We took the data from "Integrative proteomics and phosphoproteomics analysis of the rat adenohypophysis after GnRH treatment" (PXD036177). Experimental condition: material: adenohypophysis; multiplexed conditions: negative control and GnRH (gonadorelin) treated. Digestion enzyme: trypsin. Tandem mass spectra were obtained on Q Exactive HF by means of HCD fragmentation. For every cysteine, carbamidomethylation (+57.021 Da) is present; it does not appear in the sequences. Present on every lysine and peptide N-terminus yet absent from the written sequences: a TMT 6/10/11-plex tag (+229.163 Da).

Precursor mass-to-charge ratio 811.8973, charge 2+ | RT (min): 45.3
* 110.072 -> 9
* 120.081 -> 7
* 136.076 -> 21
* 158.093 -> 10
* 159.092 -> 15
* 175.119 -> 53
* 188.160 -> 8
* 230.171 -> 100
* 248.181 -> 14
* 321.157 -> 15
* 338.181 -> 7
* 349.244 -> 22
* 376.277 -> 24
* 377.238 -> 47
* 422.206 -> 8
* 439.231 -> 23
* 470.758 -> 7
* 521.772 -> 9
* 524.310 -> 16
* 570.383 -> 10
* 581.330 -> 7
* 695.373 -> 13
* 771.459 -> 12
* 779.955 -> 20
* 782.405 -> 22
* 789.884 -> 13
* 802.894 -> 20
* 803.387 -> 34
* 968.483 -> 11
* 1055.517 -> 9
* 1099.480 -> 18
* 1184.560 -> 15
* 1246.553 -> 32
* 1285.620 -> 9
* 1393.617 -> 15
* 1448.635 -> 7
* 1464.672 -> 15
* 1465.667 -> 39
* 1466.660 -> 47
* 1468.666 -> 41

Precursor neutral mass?
(m/z − 1.00728) × 2 = 1621.780 Da.

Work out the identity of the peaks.
m/z 175.12: y1 +R
m/z 338.18: y2 +Y
m/z 439.23: y3 +T
m/z 1099.48: y9
m/z 1246.55: y10 +F
m/z 377.24: b1 +F
m/z 524.31: b2 +F
m/z 581.33: b3 +G
m/z 695.37: b4 +N
m/z 782.41: b5 +S
m/z 968.48: b6 +W
m/z 1055.52: b7 +S
m/z 1184.56: b8 +E
m/z 158.09: y1-NH3
m/z 321.16: y2-NH3
m/z 422.21: y3-NH3
m/z 349.24: a1
m/z 802.89: precursor-H2O^2+
m/z 803.39: precursor-NH3^2+
m/z 120.08: imm. F
m/z 136.08: imm. Y
m/z 159.09: imm. W
m/z 230.17: cleaved tag

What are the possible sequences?
#1 FFGNSWSETYR | 0.99

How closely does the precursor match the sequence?
The error is +4.5 ppm, given a calculated m/z of 811.8937.

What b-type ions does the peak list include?
b1, b2, b3, b4, b5, b6, b7 and b8.